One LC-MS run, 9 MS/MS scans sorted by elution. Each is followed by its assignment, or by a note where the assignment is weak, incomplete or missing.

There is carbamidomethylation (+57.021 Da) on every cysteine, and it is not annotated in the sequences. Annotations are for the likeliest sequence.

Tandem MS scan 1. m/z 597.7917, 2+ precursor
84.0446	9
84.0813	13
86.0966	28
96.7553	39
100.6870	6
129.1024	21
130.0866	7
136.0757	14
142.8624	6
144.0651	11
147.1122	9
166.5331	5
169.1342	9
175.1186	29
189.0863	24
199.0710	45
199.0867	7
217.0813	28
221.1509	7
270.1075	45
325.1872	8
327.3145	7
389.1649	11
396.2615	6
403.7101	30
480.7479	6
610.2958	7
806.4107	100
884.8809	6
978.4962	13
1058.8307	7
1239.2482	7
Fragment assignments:
  175.1186 y1
  610.2958 y5
  806.4107 y7
  403.7101 y7^2
  978.4962 y9
  217.0813 b2
  389.1649 b4
  480.7479 y9-18^2
  199.0710 b2-18
  270.1075 b3-18
  189.0863 a2
  325.1872 internal PVQ
  84.0446 immonium Q-17
  136.0757 immonium Y
Rank 1: DTATPVQYGSR
P(correct): 90%
Elemental formula: C50H79N15O19
Precursor error: +1.0 ppm
Bond coverage: 4 of 10
Order taken from the database: D1-T2, A3-T4, P5-V6, Q7-S10

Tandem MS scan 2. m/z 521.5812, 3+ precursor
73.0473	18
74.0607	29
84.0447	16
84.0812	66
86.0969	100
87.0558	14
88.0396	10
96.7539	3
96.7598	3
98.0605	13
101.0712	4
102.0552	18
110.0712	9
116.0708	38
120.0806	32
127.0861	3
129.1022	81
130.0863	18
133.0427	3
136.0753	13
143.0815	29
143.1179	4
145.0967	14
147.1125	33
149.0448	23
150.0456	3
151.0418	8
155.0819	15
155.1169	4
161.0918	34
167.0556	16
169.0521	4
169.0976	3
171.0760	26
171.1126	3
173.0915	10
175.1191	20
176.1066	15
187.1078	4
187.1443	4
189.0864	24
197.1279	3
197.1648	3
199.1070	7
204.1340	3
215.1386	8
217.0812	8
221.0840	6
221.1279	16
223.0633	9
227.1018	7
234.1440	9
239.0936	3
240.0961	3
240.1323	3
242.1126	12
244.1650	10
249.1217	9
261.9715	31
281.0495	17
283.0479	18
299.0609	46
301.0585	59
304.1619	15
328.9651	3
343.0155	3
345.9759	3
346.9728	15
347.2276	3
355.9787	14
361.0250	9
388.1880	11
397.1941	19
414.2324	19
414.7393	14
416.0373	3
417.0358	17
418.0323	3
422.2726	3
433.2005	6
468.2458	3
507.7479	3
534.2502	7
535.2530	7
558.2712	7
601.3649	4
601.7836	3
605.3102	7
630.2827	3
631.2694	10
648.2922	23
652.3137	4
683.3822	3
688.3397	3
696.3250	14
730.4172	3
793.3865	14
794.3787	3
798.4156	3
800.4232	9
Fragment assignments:
  147.1125 y1
  74.0607 y1^2
  422.2726 y3
  683.3822 y5
  798.4156 y6
  507.7479 y8^2
  558.2712 y9^2
  601.7836 y10^2
  652.3137 y11^2
  189.0864 b2
  129.1022 y1-18
  130.0863 y1-17
  171.0760 b2-18
  242.1126 b3-18
  161.0918 a2
  84.0447 immonium E-18
  84.0812 immonium K-17
  87.0558 immonium N
  88.0396 immonium D
  102.0552 immonium E
  120.0806 immonium F
Rank 1: STATSTSEDNFFKK
P(correct): 99%
Elemental formula: C67H103N17O26
Precursor error: -2.7 ppm
Bond coverage: 9 of 13
Order taken from the database: S1-T2, S7-E8, N10-F11, F12-K13

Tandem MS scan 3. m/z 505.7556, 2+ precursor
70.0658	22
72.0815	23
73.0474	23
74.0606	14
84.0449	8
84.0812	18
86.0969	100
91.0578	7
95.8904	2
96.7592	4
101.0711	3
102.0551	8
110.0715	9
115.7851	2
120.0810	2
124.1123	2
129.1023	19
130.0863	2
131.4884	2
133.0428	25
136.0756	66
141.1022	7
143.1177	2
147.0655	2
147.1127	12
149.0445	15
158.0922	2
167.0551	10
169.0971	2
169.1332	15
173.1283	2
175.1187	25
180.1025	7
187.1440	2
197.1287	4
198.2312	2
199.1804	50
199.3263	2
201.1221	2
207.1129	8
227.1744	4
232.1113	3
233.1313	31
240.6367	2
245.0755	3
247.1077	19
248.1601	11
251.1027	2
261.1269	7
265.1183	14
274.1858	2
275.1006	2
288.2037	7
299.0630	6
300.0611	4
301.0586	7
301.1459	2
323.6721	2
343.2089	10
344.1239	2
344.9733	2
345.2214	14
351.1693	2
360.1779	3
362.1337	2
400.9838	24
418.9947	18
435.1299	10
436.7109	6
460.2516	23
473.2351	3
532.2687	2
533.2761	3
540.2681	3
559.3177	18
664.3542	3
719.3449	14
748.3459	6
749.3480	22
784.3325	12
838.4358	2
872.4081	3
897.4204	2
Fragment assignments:
  147.1127 y1
  248.1601 y2
  540.2681 y4
  784.3325 y6
  897.4204 y7
  227.1744 b2
  129.1023 y1-18
  130.0863 y1-17
  360.1779 y3-17
  199.1804 a2
  74.0606 immonium T
  84.0449 immonium E-18
  84.0812 immonium K-17
  86.0969 immonium L/I
  102.0551 immonium E
  136.0756 immonium Y
Rank 1: LIEDYETK
P(correct): 95%
Elemental formula: C45H71N9O17
Precursor error: -0.1 ppm
Bond coverage: 5 of 7
Order taken from the database: E3-D4, Y5-E6

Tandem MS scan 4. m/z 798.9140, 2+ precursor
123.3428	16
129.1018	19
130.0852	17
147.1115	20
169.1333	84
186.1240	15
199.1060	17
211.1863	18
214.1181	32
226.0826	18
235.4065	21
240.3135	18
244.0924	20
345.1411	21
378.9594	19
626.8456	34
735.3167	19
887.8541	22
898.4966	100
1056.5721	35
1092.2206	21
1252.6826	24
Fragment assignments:
  147.1115 y1
  898.4966 y8
  1056.5721 y10
  1252.6826 y12
  626.8456 y12^2
  244.0924 b2
  345.1411 b3
  129.1018 y1-18
  130.0852 y1-17
  226.0826 b2-18
  199.1060 internal TP
Rank 1: ENTPVGTPLEGNQIK
P(correct): 90%
Elemental formula: C68H113N19O25
Precursor error: -1.3 ppm
Bond coverage: 5 of 14
Order taken from the database: E1-N2, P4-V5, G6-T7, P8-I14

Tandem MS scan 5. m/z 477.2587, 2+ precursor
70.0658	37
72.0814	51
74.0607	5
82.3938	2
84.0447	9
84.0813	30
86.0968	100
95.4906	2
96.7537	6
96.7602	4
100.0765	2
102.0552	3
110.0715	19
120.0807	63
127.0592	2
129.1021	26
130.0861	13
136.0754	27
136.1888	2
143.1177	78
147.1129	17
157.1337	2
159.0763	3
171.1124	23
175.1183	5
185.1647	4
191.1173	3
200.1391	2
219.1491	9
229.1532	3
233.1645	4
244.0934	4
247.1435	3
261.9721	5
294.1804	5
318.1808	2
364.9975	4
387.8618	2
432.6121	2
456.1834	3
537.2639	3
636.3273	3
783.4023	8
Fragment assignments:
  147.1129 y1
  294.1804 y2
  537.2639 y4
  636.3273 y5
  783.4023 y6
  171.1124 b2
  318.1808 b3
  129.1021 y1-18
  130.0861 y1-17
  143.1177 a2
  219.1491 internal VF-28
  244.0934 internal NE
  247.1435 internal VF
  72.0814 immonium V
  84.0447 immonium E-18
  84.0813 immonium K-17
  102.0552 immonium E
  120.0807 immonium F
Rank 1: AVFVNEFK
P(correct): 99%
Elemental formula: C46H68N10O12
Precursor error: +1.1 ppm
Bond coverage: 5 of 7
Order taken from the database: A1-V2, N5-E6

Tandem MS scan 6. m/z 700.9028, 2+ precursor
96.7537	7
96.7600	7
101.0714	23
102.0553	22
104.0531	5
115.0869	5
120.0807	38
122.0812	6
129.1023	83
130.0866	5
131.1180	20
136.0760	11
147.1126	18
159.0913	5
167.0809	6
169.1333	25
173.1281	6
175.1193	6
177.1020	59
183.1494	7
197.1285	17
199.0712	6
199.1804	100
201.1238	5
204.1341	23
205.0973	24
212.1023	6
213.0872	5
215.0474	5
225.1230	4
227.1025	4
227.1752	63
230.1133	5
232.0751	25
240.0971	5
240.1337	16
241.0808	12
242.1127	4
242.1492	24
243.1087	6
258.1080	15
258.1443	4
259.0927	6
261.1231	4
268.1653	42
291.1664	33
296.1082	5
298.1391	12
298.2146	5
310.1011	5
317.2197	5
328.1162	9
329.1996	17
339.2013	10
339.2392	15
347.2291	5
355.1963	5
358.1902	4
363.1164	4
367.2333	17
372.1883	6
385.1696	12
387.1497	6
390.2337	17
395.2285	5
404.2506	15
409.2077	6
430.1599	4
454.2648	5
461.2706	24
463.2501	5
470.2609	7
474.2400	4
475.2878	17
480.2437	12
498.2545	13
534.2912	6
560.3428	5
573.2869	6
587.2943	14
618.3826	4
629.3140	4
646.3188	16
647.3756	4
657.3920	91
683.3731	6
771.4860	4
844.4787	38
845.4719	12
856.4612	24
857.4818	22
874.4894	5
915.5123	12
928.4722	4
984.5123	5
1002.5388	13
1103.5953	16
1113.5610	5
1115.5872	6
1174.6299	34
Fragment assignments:
  147.1126 y1
  347.2291 y3
  618.3826 y6
  844.4787 y8
  915.5123 y9
  1002.5388 y10
  1103.5953 y11
  1174.6299 y12
  227.1752 b2
  298.2146 b3
  129.1023 y1-18
  130.0866 y1-17
  199.1804 a2
  298.1391 internal APE
  385.1696 internal SAPE
  498.2545 internal PETGL
  102.0553 immonium E
Rank 1: LIATSAPETGLLSK
P(correct): 98%
Elemental formula: C62H109N15O21
Precursor error: -0.9 ppm
Bond coverage: 8 of 13
Order taken from the database: P7-E8, T9-L11, L12-S13
Probable co-eluting peptide: GFEKPSPIQEESIPVAVSGK/3 at m/z 700.37, with y2 204.1341, b2 205.0973, y3 291.1664, y4 390.2337, y5 461.2706, y6 560.3428, b6 646.3188, y7 657.3920, b8 856.4612, b9 984.5123, b10 1113.5610, y11 1115.5872

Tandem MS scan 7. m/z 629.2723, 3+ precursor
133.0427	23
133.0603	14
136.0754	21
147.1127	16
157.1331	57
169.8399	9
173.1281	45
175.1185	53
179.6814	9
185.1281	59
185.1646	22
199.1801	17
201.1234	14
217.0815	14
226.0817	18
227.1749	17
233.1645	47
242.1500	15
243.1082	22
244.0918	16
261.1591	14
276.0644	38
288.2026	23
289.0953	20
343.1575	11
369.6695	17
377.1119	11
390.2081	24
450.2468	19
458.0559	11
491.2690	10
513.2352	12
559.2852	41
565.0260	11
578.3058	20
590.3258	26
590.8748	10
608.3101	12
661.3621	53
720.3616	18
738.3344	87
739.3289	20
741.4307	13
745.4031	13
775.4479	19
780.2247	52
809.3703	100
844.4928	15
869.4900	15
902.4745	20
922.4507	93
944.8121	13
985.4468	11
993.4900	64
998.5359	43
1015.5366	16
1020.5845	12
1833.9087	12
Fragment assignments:
  175.1185 y1
  450.2468 y3
  578.3058 y4
  738.3344 y5
  369.6695 y5^2
  809.3703 y6
  922.4507 y7
  993.4900 y8
  276.0644 b2
  377.1119 b3
  780.2247 b6
  133.0427 immonium C(cam)
Rank 1: DCTDCQIALACQQFR
P(correct): 99%
Elemental formula: C75H120N24O27S3
Precursor error: +1.8 ppm
Bond coverage: 10 of 14
Order taken from the database: D1-C2, D4-Q6, Q13-F14

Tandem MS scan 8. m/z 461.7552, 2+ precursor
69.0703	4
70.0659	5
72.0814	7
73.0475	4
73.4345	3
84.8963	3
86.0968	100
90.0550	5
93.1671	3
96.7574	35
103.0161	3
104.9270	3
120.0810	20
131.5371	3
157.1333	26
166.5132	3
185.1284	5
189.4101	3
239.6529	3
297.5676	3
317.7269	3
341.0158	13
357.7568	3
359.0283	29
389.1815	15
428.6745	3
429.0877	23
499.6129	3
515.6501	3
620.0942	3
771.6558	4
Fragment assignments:
  90.0550 y1
  185.1284 b2
  157.1333 a2
  389.1815 internal PYQ
  70.0659 immonium P
  86.0968 immonium L/I
  120.0810 immonium F
Rank 1: ALPYQFIA
P(correct): 80%
Alternatives: something unlisted (20%)

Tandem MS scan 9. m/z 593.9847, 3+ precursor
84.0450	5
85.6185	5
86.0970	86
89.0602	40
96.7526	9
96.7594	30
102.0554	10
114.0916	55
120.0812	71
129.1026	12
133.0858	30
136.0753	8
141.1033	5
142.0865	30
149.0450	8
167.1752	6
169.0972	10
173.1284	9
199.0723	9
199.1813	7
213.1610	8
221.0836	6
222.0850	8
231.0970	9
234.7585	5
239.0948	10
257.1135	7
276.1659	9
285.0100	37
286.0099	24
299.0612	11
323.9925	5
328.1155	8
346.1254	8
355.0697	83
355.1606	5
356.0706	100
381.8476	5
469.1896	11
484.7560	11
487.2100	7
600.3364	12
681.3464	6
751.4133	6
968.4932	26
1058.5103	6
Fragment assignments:
  600.3364 y5
  484.7560 y9^2
  142.0865 b1
  257.1135 b2
  129.1026 y1-18
  469.1896 b4-18
  681.3464 b6-18
  114.0916 a1
  328.1155 internal DTE-18
  346.1254 internal DTE
  355.1606 internal EPQ
  84.0450 immonium E-18
  86.0970 immonium L/I
  102.0554 immonium E
Rank 1: [Acetyl]-VDTEIVLPAAEPQEVK
P(correct): 90%
Elemental formula: C79H130N18O28
Precursor error: +1.2 ppm
Bond coverage: 4 of 15
Order taken from the database: T3-L7, P8-E11, P12-K16

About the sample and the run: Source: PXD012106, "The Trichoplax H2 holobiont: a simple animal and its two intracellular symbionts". The sample is from Trichoplax sp. H2. Sample details: material: whole animals. Proteolysis was carried out with trypsin. Instrument: Q Exactive, HCD.